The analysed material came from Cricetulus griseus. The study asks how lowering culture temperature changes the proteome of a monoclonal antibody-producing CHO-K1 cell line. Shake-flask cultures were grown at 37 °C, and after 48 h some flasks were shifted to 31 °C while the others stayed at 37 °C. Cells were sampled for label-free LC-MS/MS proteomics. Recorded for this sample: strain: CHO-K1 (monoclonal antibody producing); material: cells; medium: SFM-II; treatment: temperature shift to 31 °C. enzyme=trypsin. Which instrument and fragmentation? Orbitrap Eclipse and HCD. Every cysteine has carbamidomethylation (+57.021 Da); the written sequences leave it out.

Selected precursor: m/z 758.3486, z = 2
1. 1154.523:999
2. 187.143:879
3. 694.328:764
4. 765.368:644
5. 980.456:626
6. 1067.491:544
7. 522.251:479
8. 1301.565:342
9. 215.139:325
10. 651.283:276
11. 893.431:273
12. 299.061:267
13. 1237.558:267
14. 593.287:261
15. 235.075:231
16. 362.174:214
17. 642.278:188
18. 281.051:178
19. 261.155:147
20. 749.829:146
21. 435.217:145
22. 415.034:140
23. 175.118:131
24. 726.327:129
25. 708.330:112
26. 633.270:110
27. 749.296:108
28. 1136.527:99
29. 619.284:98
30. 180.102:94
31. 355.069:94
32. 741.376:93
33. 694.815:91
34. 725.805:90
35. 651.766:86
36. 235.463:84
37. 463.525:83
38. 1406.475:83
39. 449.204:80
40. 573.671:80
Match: TLM(+15.99)SSSQATASSSNK, probability 0.99
Mods: oxidation on M3
Formula: C58H102N18O27S
Calculated mass: 1514.6883 Da
Mass error: -3.7 ppm
Backbone bonds with an ion: 11 of 14
Protein: Proteasome adapter and scaffold protein ECM29 (Ecpas, A0A9J7JAL6)
Position in protein: 632-646
Taxon: Cricetulus griseus
Neutral mass: 1514.683 Da
Assigned peaks: 1154.523 is y12, 187.143 is a2, 694.328 is y7, 765.368 is y8, 980.456 is y10, 1067.491 is y11, 522.251 is y5, 1301.565 is y13, 215.139 is b2, 651.283 is y13^2, 893.431 is y9, 1237.558 is y13-64, 593.287 is y6, 235.075 is internal-M(+15.99)S, 362.174 is b3, 642.278 is y13-18^2, 261.155 is y2, 749.829 is p-17^2, 435.217 is y4, 1136.527 is y12-18, 619.284 is y13-64^2, 449.204 is b4